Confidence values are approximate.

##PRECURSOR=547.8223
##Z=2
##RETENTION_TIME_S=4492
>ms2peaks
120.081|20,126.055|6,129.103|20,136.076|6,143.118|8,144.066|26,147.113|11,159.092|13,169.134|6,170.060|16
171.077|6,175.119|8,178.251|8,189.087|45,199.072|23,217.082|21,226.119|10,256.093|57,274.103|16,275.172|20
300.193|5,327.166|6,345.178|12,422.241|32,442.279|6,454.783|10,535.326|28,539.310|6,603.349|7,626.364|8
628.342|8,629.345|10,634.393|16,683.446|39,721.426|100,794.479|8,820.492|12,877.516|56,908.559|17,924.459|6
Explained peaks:
ion	m/z
y(1)	147.113
y(6)	683.446
y(8)	908.559
y(8)^2+	454.783
y(1)-18	129.103
y(7)-17	794.479
precursor-17^2+	539.310
Imm-W	159.092
Peptide call: WPQPVNILK
Confidence in the match: 90%
Mods: none; Formula: C53H83N13O12; Calculated mass: 1093.6284 Da; Mass error: +1.5 ppm; Bonds covered: 3 of 8; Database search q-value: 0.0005
Looks chimeric with: DTGVSVLFGAK [z=2] - b(2) 217.082, b(3) 274.103, y(3) 275.172, y(4) 422.241, y(5) 535.326, y(6) 634.393, y(7) 721.426, y(8) 820.492, y(9) 877.516

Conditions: Species of origin: Moorella thermoacetica ATCC 39073. Conditions of this sample: strain: ATCC 39073. The sample was digested using trypsin. The instrument in this experiment was Orbitrap Fusion Lumos; ions were fragmented by HCD.